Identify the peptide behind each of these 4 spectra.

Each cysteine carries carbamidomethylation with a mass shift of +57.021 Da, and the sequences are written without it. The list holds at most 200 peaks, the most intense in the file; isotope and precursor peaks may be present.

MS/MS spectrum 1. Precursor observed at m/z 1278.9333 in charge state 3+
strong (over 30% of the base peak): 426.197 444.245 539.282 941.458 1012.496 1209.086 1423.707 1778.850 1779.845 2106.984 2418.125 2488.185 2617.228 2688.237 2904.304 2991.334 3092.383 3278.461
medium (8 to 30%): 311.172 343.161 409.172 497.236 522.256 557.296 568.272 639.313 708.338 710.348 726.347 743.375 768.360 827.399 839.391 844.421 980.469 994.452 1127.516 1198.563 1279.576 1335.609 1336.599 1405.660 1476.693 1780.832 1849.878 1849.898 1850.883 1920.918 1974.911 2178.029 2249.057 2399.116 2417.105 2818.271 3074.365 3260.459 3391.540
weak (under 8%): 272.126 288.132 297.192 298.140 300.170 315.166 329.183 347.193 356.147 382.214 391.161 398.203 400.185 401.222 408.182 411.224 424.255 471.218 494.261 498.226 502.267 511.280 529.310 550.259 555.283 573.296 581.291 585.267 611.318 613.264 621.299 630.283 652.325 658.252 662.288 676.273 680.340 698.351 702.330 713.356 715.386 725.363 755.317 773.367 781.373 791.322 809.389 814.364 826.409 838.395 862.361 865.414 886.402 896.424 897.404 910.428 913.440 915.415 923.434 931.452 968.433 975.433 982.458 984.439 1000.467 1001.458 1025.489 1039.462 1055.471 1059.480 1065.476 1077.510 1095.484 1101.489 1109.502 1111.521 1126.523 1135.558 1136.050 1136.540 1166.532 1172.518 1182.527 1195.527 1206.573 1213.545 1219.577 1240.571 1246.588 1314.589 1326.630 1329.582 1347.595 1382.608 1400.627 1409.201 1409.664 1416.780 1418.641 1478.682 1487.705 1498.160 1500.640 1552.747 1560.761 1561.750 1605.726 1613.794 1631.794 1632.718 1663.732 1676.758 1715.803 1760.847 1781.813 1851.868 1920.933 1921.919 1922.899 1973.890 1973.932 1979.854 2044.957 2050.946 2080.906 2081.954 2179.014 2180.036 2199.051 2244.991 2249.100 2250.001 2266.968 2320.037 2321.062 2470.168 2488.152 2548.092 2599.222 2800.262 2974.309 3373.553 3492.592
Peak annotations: 272.126 = internal AEA, 288.132 = internal WT, 297.192 = internal PKA, 298.140 = internal EAP, 300.170 = internal LW, 311.172 = internal APAA, 315.166 = a3, 329.183 = y3-H2O, 343.161 = b3, 347.193 = y3, 356.147 = internal PEE, 426.197 = b4-H2O, 444.245 = y4, 497.236 = internal PAAAGE, 502.267 = internal TLWT, 539.282 = b5-H2O, 555.283 = y5-H2O, 557.296 = b5, 573.296 = y5, 581.291 = internal PEEPK, 702.330 = y6, 725.363 = b6-H2O, 726.347 = b6-NH3, 743.375 = b6, 768.360 = y15-NH3^2, 773.367 = y7, 826.409 = b7-H2O, 827.399 = b7-NH3, 844.421 = b7, 913.440 = b8-H2O, 931.452 = b8, 941.458 = y9, 1000.467 = b9-H2O, 1001.458 = b9-NH3, 1012.496 = y10, 1025.489 = y20^2, 1109.502 = y11-H2O, 1127.516 = y11, 1198.563 = y12, 1209.086 = y25^2, 1329.582 = b12-H2O, 1347.595 = b12, 1400.627 = b13-H2O, 1418.641 = b13, 1423.707 = y14, 1552.747 = y15, 1760.847 = y17-H2O, 1778.850 = y17, 1779.845 = y17 isotope, 1849.878 = y18, 1850.883 = y18 isotope, 1920.918 = y19, 1921.919 = y19 isotope, 2106.984 = y21, 2178.029 = y22, 2179.014 = y22 isotope, 2180.036 = y22 2nd isotope, 2249.057 = y23, 2399.116 = y25-H2O, 2470.168 = y26-H2O, 2488.185 = y26, 2599.222 = y27-H2O, 2617.228 = y27, 2688.237 = y28, 2800.262 = y29-NH3, 2904.304 = y30, 3092.383 = y32, 3260.459 = y33-H2O, 3278.461 = y33, 3373.553 = b34-H2O, 3391.540 = b34, 3492.592 = y35
Matches:
- DNLTLWTSSEAEAPAAAGEAAPEEPKADAPAAEEPKAE - 99%
Mods: none | Elemental formula: C164H252N42O64 | Matched intensity: 61% | Taxon: Sordaria macrospora | Residues the ladder does not order: D1-L3, T4-L5, S9-E10, P14-A15, P22-E23, P25-K26, P30-A31, K36-E38

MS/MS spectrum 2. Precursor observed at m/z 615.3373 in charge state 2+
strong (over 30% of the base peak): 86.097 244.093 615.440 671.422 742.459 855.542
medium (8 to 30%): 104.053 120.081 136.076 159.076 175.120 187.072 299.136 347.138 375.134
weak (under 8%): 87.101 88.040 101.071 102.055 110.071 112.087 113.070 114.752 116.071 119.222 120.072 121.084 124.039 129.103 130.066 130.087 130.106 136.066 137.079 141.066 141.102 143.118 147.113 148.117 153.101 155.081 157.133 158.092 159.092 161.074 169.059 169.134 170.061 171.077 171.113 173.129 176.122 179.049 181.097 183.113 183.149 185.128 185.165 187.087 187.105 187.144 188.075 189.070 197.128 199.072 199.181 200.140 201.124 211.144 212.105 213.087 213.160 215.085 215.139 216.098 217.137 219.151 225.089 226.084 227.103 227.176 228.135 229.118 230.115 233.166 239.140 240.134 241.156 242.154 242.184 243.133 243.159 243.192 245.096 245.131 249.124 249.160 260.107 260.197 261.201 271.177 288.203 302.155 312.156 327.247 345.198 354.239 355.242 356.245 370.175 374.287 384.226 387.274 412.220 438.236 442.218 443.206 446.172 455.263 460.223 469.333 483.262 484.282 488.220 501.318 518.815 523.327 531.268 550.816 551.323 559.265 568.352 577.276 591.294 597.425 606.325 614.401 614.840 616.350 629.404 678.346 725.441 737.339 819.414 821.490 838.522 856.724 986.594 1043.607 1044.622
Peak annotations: 86.097 = imm(L/I), 87.101 = imm(L/I) isotope, 88.040 = a1, 104.053 = imm(M), 112.087 = imm(R-NH3), 143.118 = internal GL-CO, 157.133 = internal IA-CO, 158.092 = y1-NH3, 159.076 = a2, 161.074 = internal GM-CO, 169.059 = b2-H2O, 171.113 = internal GL, 175.120 = y1, 176.122 = y1 isotope, 185.128 = internal IA, 185.165 = internal VL-CO, 187.072 = b2, 189.070 = internal GM, 200.140 = internal LN-CO, 213.160 = internal VL, 216.098 = a3, 217.137 = internal MI-CO, 226.084 = b3-H2O, 228.135 = internal LN, 244.093 = b3, 245.096 = b3 isotope, 245.131 = internal MI, 260.107 = internal AGM, 271.177 = y2-NH3, 288.203 = y2, 302.155 = internal GMI, 347.138 = a4, 375.134 = b4, 384.226 = internal GLNV, 387.274 = y3, 460.223 = a5, 488.220 = b5, 501.318 = y4, 671.422 = y6, 742.459 = y7, 838.522 = y8-NH3, 855.542 = y8, 1043.607 = y10
Matches:
- DAGMIAGLNVLR - 99%
Mods: none | Elemental formula: C52H92N16O16S | Matched intensity: 68% | Taxon: Sordaria macrospora | Residues the ladder does not order: D1-A2, G7-L8

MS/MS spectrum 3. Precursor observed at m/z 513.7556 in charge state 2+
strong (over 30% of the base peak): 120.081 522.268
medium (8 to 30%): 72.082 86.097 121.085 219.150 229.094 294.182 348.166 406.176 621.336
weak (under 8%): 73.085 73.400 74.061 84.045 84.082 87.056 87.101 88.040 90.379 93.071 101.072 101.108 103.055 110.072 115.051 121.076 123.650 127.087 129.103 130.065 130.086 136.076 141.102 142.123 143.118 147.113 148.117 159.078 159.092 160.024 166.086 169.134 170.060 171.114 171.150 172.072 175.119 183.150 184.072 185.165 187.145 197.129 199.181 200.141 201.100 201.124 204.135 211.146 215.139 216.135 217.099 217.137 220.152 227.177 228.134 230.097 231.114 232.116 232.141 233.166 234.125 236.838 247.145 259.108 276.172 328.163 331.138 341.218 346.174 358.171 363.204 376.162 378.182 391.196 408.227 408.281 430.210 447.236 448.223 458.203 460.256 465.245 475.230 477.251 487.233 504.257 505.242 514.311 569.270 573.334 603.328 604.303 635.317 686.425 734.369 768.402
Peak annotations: 72.082 = imm(V), 73.085 = imm(V) isotope, 84.045 = a1, 84.082 = imm(K-NH3), 87.056 = imm(N), 101.072 = imm(Q), 101.108 = imm(K), 115.051 = internal GG, 120.081 = imm(F), 121.085 = imm(F) isotope, 129.103 = y1-H2O, 130.086 = y1-NH3, 147.113 = y1, 148.117 = y1 isotope, 172.072 = internal GN, 219.150 = internal FV-CO, 220.152 = internal FV-CO isotope, 229.094 = internal GGN, 230.097 = internal GGN isotope, 231.114 = a2, 232.116 = a2 isotope, 247.145 = internal FV, 259.108 = b2, 276.172 = y2-H2O, 294.182 = y2, 328.163 = internal VGGN, 376.162 = internal GGNF, 378.182 = a3, 391.196 = y3-NH3, 406.176 = b3, 408.227 = y3, 447.236 = y4-H2O, 448.223 = y4-NH3, 465.245 = y4, 477.251 = a4, 487.233 = b4-H2O, 505.242 = b4, 522.268 = y5, 621.336 = y6, 768.402 = y7
Matches:
- [Gln->pyro-Glu]-QFFVGGNFK - 99%
Mods: cyclisation to pyroglutamate on the N-terminus | Elemental formula: C51H67N11O12 | Matched intensity: 83% | Taxon: Sordaria macrospora | Residues the ladder does not order: Q1-F2

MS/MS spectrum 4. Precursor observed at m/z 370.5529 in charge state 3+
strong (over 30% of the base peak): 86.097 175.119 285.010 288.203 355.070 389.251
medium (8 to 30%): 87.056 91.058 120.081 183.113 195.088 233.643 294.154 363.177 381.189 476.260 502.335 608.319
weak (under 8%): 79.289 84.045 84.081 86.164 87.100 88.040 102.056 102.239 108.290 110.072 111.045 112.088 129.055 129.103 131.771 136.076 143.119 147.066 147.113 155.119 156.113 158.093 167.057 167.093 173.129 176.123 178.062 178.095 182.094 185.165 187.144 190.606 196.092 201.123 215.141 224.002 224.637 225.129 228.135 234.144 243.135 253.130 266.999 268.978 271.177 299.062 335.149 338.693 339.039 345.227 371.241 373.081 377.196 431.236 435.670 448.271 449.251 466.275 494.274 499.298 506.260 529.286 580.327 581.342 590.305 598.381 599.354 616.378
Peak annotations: 86.097 = imm(L/I), 87.056 = imm(N), 87.100 = imm(L/I) isotope, 110.072 = imm(H), 112.088 = imm(R-NH3), 158.093 = y1-NH3, 167.093 = a2, 173.129 = internal SL-CO, 175.119 = y1, 176.123 = y1 isotope, 182.094 = b4-H2O^2, 183.113 = internal SL-H2O, 187.144 = internal LT-CO, 195.088 = b2, 196.092 = b2 isotope, 201.123 = internal SL, 215.141 = internal LT, 228.135 = internal LN, 271.177 = y2-NH3, 288.203 = y2, 294.154 = b3, 363.177 = b4-H2O, 371.241 = y3-H2O, 381.189 = b4, 389.251 = y3, 466.275 = a5, 476.260 = b5-H2O, 494.274 = b5, 502.335 = y4, 590.305 = b6-H2O, 599.354 = y5-NH3, 608.319 = b6, 616.378 = y5
Matches:
- GHVSLNLTLR - 99%
Mods: none | Elemental formula: C48H84N16O14 | Matched intensity: 51% | Taxon: Sordaria macrospora | Residues the ladder does not order: G1-H2

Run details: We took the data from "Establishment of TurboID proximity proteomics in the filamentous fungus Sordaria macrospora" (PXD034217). Material from Sordaria macrospora was analysed. The peptides come from proteins digested with trypsin. The peptides were measured on Q Exactive HF. The software merged each recognised isotope cluster into one peak at charge 1.